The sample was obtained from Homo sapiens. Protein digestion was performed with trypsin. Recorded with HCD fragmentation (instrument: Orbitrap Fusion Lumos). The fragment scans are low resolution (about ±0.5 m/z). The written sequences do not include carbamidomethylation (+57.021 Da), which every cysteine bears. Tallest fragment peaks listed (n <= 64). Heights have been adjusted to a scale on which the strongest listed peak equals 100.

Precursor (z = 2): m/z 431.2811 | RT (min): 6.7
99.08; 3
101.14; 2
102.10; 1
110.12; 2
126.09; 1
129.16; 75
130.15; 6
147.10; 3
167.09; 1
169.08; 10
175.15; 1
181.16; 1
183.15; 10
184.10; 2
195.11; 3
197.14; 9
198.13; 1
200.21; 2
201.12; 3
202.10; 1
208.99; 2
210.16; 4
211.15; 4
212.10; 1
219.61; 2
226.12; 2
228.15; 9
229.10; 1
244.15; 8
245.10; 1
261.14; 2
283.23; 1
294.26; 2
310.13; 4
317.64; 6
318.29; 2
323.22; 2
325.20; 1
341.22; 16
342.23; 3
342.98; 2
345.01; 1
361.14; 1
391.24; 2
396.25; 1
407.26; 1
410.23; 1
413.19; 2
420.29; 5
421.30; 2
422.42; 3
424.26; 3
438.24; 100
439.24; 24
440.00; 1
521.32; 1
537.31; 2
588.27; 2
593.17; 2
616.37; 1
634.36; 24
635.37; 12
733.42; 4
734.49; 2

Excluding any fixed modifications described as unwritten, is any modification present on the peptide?
None to report.

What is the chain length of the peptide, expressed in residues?
8 amino acid residues.

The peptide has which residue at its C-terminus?
Residue: lysine (K).

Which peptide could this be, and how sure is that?
KVPVPPPK (99%)

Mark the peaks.
147.10 = y1+; 244.15 = y2+; 341.22 = y3+; 438.24 = y4+; 634.36 = y6+; 317.64 = y6++; 733.42 = y7+; 228.15 = b2+; 424.26 = b4+; 129.16 = y1-H2O+; 226.12 = y2-H2O+; 420.29 = y4-H2O+; 210.16 = b2-H2O+; 211.15 = b2-NH3+; 101.14 = a1+; 422.42 = precursor-H2O++; 421.30 = y4-H2O+ isotope; 439.24 = y4+ isotope; 635.37 = y6+ isotope; 734.49 = y7+ isotope

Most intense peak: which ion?
Assignment for m/z 438.24: y4+, i.e. the last 4 residues (PPPK), charge 1+.

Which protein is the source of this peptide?
Titin (TTN, Q8WZ42), residues 11464 to 11471.

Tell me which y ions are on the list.
y1, y2, y3, y4, y6 and y7.